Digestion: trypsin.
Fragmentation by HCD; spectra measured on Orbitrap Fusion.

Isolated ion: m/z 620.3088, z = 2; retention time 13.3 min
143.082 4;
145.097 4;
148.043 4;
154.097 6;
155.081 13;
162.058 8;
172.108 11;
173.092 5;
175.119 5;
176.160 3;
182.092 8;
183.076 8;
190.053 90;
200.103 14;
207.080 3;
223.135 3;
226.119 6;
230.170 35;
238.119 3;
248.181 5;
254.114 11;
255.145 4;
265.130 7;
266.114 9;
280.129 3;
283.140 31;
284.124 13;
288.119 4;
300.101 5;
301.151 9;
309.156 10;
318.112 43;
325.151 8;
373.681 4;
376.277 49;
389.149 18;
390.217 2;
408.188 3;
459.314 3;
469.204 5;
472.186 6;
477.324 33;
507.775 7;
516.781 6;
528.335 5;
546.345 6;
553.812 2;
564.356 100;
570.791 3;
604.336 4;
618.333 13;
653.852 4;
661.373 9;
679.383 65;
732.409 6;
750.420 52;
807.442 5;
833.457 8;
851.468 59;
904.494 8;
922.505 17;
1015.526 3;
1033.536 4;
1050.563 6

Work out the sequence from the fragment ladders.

The uncharged mass of the precursor at m/z 620.3088 (2+) is 1238.603 Da.

y series read C-terminus first; origin at water plus a proton (19.018):
y1 376.277: +357.259 = K(+229.16)
y2 477.324: +101.047 = T
y3 564.356: +87.032 = S
y4 679.383: +115.027 = D
y5 750.420: +71.037 = A
y6 851.468: +101.048 = T
y7 922.505: +71.037 = A
y8 1050.563: +128.058 = Q
From the final y ion to the whole peptide (MH+): 189.05 = M(+15.99) with the terminal +42.01

b series, read from the N-terminus, starting from a proton (1.007):
b1 190.053: +189.046 = M(+15.99) with the terminal +42.01
b2 318.112: +128.059 = Q
b3 389.149: +71.037 = A

The peptide matched here is [Acetyl]-M[Oxidation]QATADSTK[TMT6plex]; its mass is calculated as 1238.602 Da.

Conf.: high
Ion assignments:
564.356  y3
190.053  b1
679.383  y4
851.468  y6
750.420  y5
376.277  y1
318.112  b2
230.170  tag ion
477.324  y2
283.140  internal-QAT-H2O
389.149  b3
922.505  y7
200.103  internal-QA
155.081  internal-AT-H2O
254.114  b2-CH4SO
172.108  internal-QA-CO
661.373  y4-H2O
301.151  internal-QAT
162.058  a1
904.494  y7-H2O
833.457  y6-H2O
325.151  b3-CH4SO
732.409  y5-H2O
516.781  y8-H2O²⁺
472.186  b4-H2O
546.345  y3-H2O
1050.563  y8
300.101  b2-H2O
173.092  internal-AT
145.097  internal-AT-CO
288.119  internal-TAD
1033.536  y8-NH3
459.314  y2-H2O